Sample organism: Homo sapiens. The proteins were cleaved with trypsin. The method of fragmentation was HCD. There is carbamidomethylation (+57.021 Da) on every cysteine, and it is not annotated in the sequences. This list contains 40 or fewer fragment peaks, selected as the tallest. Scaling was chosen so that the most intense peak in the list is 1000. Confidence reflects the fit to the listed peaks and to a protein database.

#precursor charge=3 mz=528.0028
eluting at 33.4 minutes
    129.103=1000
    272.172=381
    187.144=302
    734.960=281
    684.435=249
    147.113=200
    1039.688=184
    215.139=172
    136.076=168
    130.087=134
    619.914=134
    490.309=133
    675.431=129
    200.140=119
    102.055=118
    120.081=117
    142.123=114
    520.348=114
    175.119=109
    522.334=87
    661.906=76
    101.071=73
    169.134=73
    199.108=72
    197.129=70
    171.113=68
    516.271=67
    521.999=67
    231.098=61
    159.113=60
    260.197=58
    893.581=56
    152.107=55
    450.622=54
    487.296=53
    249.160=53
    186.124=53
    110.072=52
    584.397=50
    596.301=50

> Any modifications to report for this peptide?
The answer is no.

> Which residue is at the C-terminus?
K (lysine).

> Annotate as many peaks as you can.
102.06 -> imm(E), 129.10 -> y1-H2O, 130.09 -> y1-NH3, 147.11 -> y1, 187.14 -> y3(2+), 197.13 -> b2-H2O, 200.14 -> internal-AK, 215.14 -> b2, 231.10 -> internal-TE, 260.20 -> y2, 490.31 -> y13(3+), 520.35 -> y9(2+), 522.00 -> p-H2O(3+), 522.33 -> p-H2O(3+)+i, 584.40 -> y10(2+), 619.91 -> y11(2+), 661.91 -> b12(2+), 675.43 -> y12-H2O(2+), 684.44 -> y12(2+), 734.96 -> y13(2+), 1039.69 -> y9

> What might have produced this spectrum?
LTEAKPVDKVKLIK
Probability correct: 99%